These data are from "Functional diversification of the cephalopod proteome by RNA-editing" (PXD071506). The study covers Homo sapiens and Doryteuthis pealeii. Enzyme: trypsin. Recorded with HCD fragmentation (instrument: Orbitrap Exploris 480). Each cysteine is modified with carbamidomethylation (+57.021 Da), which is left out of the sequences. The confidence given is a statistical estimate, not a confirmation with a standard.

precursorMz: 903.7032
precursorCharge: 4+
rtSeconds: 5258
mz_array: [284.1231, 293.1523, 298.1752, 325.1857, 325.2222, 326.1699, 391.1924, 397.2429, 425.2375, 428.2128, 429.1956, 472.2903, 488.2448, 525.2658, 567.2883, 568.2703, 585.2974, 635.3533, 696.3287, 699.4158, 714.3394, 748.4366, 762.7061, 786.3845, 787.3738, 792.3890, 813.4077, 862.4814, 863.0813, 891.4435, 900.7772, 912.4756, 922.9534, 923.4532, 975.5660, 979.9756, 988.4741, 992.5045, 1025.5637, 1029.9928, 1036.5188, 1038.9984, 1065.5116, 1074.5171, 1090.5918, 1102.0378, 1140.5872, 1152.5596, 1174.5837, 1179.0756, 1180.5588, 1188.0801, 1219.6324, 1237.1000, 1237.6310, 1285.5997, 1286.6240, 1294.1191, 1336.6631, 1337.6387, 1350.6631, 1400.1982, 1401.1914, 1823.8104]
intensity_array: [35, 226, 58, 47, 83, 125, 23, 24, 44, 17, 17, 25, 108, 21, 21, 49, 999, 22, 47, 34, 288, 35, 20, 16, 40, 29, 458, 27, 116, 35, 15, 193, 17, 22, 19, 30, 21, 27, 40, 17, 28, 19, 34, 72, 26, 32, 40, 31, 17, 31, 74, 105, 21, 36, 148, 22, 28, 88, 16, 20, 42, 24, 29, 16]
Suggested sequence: NLPVKFYIDESEEKEHLMTAPDIVVEPPSER
Match probability: 0.99
Runners-up: nothing close
Mods: none
Share of listed intensity explained: 84%
Cleavages seen: 19 of 30
Measured neutral mass: 3610.784 Da
Identified fragments: y3 +SER at 391.1924, y4 +P at 488.2448, y5 +P at 585.2974, y5 2+ at 293.1523, y6 +E at 714.3394, y7 +V at 813.4077, y8 +V at 912.4756, y9 +I at 1025.5637, y10 +D at 1140.5872, y11 +P at 1237.6310, b3 +NLP at 325.1857, b6 +VKF at 699.4158, b7 +Y at 862.4814, b8 +I at 975.5660, b9 +D at 1090.5918, b10 +E at 1219.6324, b16 2+ at 979.9756, b17 2+ +L at 1036.5188, b18 2+ +M at 1102.0378, b19 2+ +T at 1152.5596, b20 2+ +A at 1188.0801, b20 3+ at 792.3890, b22 2+ +PD at 1294.1191, b22 3+ at 863.0813, b23 2+ +I at 1350.6631, b23 3+ at 900.7772, b24 2+ +V at 1400.1982, y5-H2O at 567.2883, y5-NH3 at 568.2703, y6-H2O at 696.3287, b20-H2O 2+ at 1179.0756, b22-NH3 2+ at 1285.5997, APD internal at 284.1231, PVK internal at 325.2222, PDI internal at 326.1699, PDIV internal at 425.2375, PVKF internal at 472.2903, PVKFY internal at 635.3533, PVKFYI internal at 748.4366